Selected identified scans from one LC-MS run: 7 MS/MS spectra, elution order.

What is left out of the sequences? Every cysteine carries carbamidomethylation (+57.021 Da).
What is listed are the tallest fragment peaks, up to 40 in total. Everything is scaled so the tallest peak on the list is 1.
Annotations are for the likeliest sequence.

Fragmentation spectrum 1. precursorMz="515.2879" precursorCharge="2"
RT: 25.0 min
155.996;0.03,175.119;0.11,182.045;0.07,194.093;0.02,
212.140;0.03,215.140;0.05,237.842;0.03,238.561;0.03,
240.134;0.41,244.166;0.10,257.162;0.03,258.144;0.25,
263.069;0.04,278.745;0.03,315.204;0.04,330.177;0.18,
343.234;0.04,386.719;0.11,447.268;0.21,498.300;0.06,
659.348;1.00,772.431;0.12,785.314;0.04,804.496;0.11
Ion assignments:
- y1, 175.119
- b3-H2O, 240.134
- b3, 258.144
- y6++, 330.177
- y7++, 386.719
- y4, 447.268
- y6, 659.348
- y7, 772.431
Proposed peptides:
1) GSIIPDKGSR, probability 90%

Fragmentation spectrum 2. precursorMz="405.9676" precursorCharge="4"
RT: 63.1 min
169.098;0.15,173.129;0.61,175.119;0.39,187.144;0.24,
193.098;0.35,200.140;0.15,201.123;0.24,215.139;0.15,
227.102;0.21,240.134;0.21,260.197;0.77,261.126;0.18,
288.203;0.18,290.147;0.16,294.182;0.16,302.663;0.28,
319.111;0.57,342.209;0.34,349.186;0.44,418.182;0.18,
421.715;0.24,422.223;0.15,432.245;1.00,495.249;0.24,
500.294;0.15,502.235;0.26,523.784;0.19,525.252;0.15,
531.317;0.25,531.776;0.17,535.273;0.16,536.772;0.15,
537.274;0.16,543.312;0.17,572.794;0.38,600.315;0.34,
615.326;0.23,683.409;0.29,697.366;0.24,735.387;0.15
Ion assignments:
- b2-H2O, 240.134
- y2, 260.197
- b7++, 421.715
- y4, 432.245
- b8++, 495.249
- y5, 531.317
- b9-H2O++, 536.772
- b9-H2O++ isotope, 537.274
- y6-NH3, 615.326
Proposed peptides:
1) KEEKTPEFTVGDLK, probability 90%

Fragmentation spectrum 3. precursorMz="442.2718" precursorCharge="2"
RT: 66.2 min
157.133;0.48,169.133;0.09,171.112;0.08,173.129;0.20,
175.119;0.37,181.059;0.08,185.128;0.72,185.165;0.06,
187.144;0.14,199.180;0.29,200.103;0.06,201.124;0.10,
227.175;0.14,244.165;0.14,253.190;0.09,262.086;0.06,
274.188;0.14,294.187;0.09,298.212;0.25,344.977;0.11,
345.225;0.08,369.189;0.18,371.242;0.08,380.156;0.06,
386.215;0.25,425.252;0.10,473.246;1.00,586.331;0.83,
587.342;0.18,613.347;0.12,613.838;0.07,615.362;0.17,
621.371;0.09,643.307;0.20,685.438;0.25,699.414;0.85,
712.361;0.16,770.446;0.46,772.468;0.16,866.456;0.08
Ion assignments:
- a2, 157.133
- internal LS-CO, 173.129
- y1, 175.119
- b2, 185.128
- internal LL-CO, 199.180
- internal LS, 201.124
- internal LL, 227.175
- b3, 298.212
- y3-NH3, 369.189
- y3, 386.215
- y4, 473.246
- y5, 586.331
- y6, 699.414
- y7, 770.446
Proposed peptides:
1) LALLSPNR, probability 99%

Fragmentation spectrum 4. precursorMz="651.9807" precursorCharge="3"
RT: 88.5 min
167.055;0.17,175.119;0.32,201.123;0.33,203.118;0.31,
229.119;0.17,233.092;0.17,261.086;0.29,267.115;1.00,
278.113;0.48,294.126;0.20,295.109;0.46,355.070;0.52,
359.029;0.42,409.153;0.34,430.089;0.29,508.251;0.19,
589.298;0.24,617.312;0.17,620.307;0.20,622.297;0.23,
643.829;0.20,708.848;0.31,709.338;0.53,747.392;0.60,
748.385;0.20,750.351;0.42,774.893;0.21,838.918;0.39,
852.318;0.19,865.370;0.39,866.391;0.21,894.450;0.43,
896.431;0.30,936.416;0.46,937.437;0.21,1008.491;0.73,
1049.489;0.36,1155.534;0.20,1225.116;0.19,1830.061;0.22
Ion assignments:
- y1, 175.119
- b2-NH3, 261.086
- b2, 278.113
- y4, 508.251
- y10++, 589.298
- y5, 622.297
- y12-H2O++, 708.848
- y12-NH3++, 709.338
- y6, 750.351
- y14++, 838.918
- y7, 865.370
- y8, 936.416
- y9, 1049.489
Proposed peptides:
1) YNEIQEKLADQNFADR, probability 99%

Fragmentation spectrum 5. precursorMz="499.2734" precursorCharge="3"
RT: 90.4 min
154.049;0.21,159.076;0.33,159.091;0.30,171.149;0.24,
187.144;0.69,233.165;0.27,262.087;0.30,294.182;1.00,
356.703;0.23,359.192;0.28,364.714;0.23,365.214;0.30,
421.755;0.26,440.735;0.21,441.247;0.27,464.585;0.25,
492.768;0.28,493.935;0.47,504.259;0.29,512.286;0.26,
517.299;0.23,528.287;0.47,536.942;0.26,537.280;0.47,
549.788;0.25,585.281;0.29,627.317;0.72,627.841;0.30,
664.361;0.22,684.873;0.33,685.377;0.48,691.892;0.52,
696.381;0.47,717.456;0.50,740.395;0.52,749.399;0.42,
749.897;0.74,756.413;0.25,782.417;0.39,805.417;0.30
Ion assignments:
- y2, 294.182
- y3, 441.247
- b8++, 492.768
- y4, 512.286
- b9++, 528.287
- y5, 627.317
- y6, 740.395
- b6, 756.413
Proposed peptides:
1) NKRPPYIDAFFK, probability 90%

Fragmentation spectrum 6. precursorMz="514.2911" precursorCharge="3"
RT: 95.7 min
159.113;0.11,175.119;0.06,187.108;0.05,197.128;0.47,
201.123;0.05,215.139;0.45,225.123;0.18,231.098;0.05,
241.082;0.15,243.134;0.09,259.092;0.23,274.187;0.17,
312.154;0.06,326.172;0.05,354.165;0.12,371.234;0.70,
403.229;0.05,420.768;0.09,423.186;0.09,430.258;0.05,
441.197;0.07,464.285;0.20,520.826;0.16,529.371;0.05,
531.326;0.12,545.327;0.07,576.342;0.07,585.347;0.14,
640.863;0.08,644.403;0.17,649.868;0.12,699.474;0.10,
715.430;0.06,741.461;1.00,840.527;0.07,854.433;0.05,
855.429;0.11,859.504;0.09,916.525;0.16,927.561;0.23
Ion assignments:
- internal SV-CO, 159.113
- y1, 175.119
- internal SV, 187.108
- internal VP, 197.128
- internal IS, 201.123
- a2, 215.139
- b2-H2O, 225.123
- internal EE-CO, 231.098
- internal EE-H2O, 241.082
- b2, 243.134
- internal EE, 259.092
- y2, 274.187
- b3-H2O, 354.165
- y6++, 371.234
- y3, 403.229
- y7++, 420.768
- y8++, 464.285
- y9++, 520.826
- y4, 531.326
- y10-H2O++, 576.342
- y10++, 585.347
- y11-H2O++, 640.863
- y5, 644.403
- y11++, 649.868
- y6, 741.461
- y7, 840.527
- y8, 927.561
Proposed peptides:
1) ELEEISVPLKEVR, probability 99%

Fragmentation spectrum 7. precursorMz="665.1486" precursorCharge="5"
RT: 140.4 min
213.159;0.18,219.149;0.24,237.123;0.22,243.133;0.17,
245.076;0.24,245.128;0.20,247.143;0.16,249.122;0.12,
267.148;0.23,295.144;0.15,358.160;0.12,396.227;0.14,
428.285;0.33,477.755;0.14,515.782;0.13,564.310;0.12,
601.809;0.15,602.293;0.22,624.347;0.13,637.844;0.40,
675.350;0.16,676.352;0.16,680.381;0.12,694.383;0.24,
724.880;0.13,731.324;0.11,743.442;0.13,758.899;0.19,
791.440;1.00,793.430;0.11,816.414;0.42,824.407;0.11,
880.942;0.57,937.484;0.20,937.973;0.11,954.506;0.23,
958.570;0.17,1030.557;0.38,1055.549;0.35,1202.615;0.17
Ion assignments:
- internal IV, 213.159
- internal FV-CO, 219.149
- internal LE, 243.133
- internal ED, 245.076
- internal PF, 245.128
- internal FV, 247.143
- internal FT, 249.122
- internal FF-CO, 267.148
- internal FF, 295.144
- internal LED, 358.160
- y7++, 396.227
- y4, 428.285
- y8++, 477.755
- b9++, 515.782
- b10++, 564.310
- y10++, 601.809
- b11++, 637.844
- y11++, 675.350
- y6, 694.383
- y12++, 724.880
- internal PFLEDE, 731.324
- b13++, 758.899
- y7, 791.440
- b14++, 816.414
- b15++, 880.942
- b16++, 937.484
- y8, 954.506
- b9, 1030.557
- y9, 1055.549
- y10, 1202.615
Proposed peptides:
1) KPSDKFVDIPFLEDEIVFFTYPEHPIAK, probability 99%

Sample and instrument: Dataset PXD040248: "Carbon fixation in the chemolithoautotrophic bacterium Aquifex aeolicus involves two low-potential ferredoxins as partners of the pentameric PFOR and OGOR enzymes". Species: Aquifex aeolicus. Shotgun proteomic profiling of the chemolithoautotrophic hyperthermophile Aquifex aeolicus grown on hydrogen, thiosulfate and CO2, to check which carbon fixation enzymes (reverse TCA cycle, putative Wood-Ljungdahl-like pathway) are produced. These two runs are duplicate total-protein extracts prepared with the S-Trap method; there is no experimental contrast. Experimental condition: strain: VF5; material: cells; medium: SME mineral medium with H2/CO2 and thiosulfate; time: late exponential phase; extract: soluble fraction. The protease used was trypsin. Mass spectrometer Q Exactive, fragmentation HCD.